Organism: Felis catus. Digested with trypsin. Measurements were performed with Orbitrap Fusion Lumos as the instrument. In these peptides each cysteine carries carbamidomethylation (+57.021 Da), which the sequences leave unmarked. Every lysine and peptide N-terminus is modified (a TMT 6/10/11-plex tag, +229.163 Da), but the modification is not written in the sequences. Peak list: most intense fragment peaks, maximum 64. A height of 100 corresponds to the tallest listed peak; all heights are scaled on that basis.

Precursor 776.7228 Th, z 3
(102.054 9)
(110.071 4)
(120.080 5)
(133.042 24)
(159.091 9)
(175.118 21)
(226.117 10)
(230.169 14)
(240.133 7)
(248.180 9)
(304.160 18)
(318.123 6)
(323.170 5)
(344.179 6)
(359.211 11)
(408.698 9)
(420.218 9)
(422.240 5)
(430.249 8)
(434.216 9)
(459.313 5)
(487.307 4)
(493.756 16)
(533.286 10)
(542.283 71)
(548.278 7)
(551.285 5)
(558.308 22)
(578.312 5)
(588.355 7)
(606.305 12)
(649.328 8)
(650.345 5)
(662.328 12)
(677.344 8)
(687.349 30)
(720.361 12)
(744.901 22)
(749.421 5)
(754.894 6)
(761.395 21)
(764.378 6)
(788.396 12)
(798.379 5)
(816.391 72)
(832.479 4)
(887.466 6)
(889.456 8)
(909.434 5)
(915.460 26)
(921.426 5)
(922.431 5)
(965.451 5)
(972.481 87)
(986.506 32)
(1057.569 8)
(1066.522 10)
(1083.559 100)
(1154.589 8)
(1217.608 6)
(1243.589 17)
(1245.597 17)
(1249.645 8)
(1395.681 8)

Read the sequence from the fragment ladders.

With m/z 776.7228 and charge 3+, the precursor has a neutral mass of 2327.147 Da.

Reading the y ions from the C-terminus, with water plus a proton (19.018) as the start:
y1 175.118: +156.100 = R
y3 434.216: +259.098 = perhaps C(+57.02) + V, or M + Q (order unknown)
y4 533.286: +99.070 = V
y5 662.328: +129.042 = E
y6 761.395: +99.067 = V
y7 889.456: +128.061 = Q
y8 986.506: +97.050 = P
y9 1083.559: +97.053 = P
y10 1243.589: +160.030 = C(+57.02)
Between the last y ion and the whole peptide (MH+): 1084.56 = residues left unassigned

Take a proton (1.007) as the start and read the b series from the N-terminus:
b1 359.211: +358.204 = E with the terminal +229.16
b2 430.249: +71.038 = A
b3 558.308: +128.059 = Q
b4 687.349: +129.041 = E
b5 816.391: +129.042 = E
b6 915.460: +99.069 = V
b7 972.481: +57.021 = G
b9 1245.597: +273.116 = perhaps C(+57.02) + L/I, or S + W (order unknown)

b 972.481 plus y 1243.589 differs from the neutral mass plus two protons by 113.09 = L/I

Sequence with mass gaps: EAQEEVGLCPPQVEV[gap 259.098]R. Any L could be I.

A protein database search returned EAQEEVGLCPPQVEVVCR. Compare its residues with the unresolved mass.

- VC[Carbamidomethyl]: calculated 259.099, observed 259.098
The peptide's calculated mass is 2327.145 Da.

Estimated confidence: near certain, 99%
Fragment assignments:
Imm-E: 102.054
Imm-C(cam): 133.042
y1: 175.118
int(PQ): 226.117
intact tag: 230.169
y2-NH3: 318.123
int(PPQ): 323.170
b1: 359.211
int(PPQV): 422.240
b2: 430.249
y3: 434.216
y8++: 493.756
y4: 533.286
y9++: 542.283
b3: 558.308
int(PPQVEV): 650.345
y5: 662.328
b4: 687.349
y6: 761.395
a5: 788.396
b5-H2O: 798.379
b5: 816.391
a6: 887.466
y7: 889.456
b6: 915.460
b7: 972.481
y8: 986.506
y9-NH3: 1066.522
y9: 1083.559
a9: 1217.608
y10: 1243.589
b9: 1245.597
y12-H2O: 1395.681